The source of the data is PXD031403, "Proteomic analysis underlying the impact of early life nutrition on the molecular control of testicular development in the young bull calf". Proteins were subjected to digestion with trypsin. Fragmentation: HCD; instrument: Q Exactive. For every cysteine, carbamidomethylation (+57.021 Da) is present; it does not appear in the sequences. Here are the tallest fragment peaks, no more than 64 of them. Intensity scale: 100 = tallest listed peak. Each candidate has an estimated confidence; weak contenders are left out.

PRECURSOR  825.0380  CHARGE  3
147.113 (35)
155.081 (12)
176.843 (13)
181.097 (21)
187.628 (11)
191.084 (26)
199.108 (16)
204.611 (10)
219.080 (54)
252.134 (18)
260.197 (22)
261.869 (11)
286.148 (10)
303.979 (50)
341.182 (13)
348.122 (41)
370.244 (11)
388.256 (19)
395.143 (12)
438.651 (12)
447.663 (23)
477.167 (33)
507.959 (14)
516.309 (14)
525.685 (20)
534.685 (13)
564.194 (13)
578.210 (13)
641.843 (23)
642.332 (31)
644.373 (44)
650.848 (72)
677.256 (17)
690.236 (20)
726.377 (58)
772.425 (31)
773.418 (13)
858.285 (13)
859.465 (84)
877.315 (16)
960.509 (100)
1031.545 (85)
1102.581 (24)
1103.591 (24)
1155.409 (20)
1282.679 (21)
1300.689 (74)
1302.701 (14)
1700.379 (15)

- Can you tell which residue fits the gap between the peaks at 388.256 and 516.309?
  For a gap of 128.053, the match is glutamine (Q), with residue mass 128.059.

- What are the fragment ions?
  147.11 -> y1, 155.08 -> b2-64, 181.10 -> int PT-18, 191.08 -> a2, 199.11 -> int PT, 219.08 -> b2, 260.20 -> y2, 341.18 -> int PTAA, 348.12 -> b3, 370.24 -> y3-18, 388.26 -> y3, 477.17 -> b4, 516.31 -> y4, 564.19 -> b5, 641.84 -> y12-18^2+, 642.33 -> y12-17^2+, 644.37 -> y5, 650.85 -> y12^2+, 772.43 -> y6, 859.47 -> y7, 960.51 -> y8, 1031.55 -> y9, 1102.58 -> y10, 1103.59 -> y10 13C, 1155.41 -> b12-18, 1282.68 -> y12-18, 1300.69 -> y12

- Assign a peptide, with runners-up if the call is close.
  M[Oxidation]AEESSSSSSSSPTAATSQQQQLK
Estimated confidence: high, 99%

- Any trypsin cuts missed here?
  The peptide contains none.

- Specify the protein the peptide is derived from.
  Cullin-4B (CUL4B, A0AAA9T9F6), residues 123 to 146.

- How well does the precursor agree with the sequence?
  The error is 0.0 ppm, given a calculated m/z of 825.0380.

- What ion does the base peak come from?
  m/z 960.509: y8, the last 8 residues (TSQQQQLK), charge 1+.